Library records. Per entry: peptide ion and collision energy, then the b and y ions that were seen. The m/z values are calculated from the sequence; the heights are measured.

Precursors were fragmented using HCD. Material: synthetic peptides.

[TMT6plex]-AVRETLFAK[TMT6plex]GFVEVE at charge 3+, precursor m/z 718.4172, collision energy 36
148.060(944) = y1+
247.129(666) = y2+
278.692(167) = b3++
301.207(222) = b1+
343.213(222) = b4++
393.737(56) = b5++
450.279(222) = b6++
523.813(278) = b7++
559.332(222) = b8++
737.961(278) = b9++
766.472(278) = b10++
840.006(888) = b11++
877.488(222) = y13++
889.540(555) = b12++
927.022(111) = y14++
954.061(1000) = b13++
1036.588(111) = y7+

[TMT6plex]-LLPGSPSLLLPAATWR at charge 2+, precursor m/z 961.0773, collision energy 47
175.119(180) = y1+
343.254(1000) = b1+
361.198(60) = y2+
456.338(310) = b2+
462.246(30) = y3+
533.283(20) = y4+
604.320(10) = y5+
610.413(40) = b4+
697.445(60) = b5+
701.373(110) = y6+
814.457(30) = y7+
881.529(30) = b7+
927.541(20) = y8+
994.613(20) = b8+
1040.625(10) = y9+
1224.710(30) = y11+
1368.763(10) = y13+
1465.816(30) = y14+

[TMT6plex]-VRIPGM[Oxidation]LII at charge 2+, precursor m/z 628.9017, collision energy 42
132.102(152) = y1+
245.186(342) = y2+
329.239(114) = b1+
348.242(51) = b4++
376.753(367) = b5++
450.270(1000) = b6++
485.340(316) = b2+
506.812(240) = b7++
563.354(89) = b8++
598.424(89) = b3+
752.498(165) = b5+
899.533(165) = b6+
1012.617(76) = b7+